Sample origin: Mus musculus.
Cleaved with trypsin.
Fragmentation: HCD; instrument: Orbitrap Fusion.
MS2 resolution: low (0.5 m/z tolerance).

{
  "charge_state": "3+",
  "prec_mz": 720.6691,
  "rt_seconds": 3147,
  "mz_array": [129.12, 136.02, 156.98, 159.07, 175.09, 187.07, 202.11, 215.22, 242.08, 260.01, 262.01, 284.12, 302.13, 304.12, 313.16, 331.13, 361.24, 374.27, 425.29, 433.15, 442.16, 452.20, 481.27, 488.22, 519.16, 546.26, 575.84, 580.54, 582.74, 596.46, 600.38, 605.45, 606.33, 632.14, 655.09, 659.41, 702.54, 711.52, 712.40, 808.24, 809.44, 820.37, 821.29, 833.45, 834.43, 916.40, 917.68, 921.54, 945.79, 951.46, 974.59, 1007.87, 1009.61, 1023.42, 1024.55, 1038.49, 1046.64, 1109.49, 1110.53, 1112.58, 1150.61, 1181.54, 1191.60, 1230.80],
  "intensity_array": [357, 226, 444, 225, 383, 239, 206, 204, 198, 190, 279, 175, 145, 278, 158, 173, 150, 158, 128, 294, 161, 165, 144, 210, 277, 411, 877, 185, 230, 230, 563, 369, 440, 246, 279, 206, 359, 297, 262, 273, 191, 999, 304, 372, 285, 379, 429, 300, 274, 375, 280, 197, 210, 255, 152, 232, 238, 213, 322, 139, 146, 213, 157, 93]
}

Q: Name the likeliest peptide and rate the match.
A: GSGNHLLELSNSMVDSQESR
Confidence in the match: 0.99

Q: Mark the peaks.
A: y1 at 175.09; y2 at 262.01; y4 at 519.16; y5 at 606.33; y6^2+ at 361.24; y7 at 820.37; y8 at 951.46; y9 at 1038.49; b3 at 202.11; b8 at 808.24; b9 at 921.54; b12^2+ at 605.45; y1-H2O at 156.98; b12-H2O at 1191.60; b12-H2O^2+ at 596.46; b14-H2O^2+ at 711.52; y7 isotope at 821.29

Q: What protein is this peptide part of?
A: G protein-regulated inducer of neurite outgrowth 3 (Gprin3, Q8BWS5), residues 358 to 377.

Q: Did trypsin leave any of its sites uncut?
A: No missed sites.

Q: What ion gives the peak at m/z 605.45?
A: m/z: 605.45 | Ion: b12^2+ | Description: the first 12 residues (GSGNHLLELSNS), charge 2+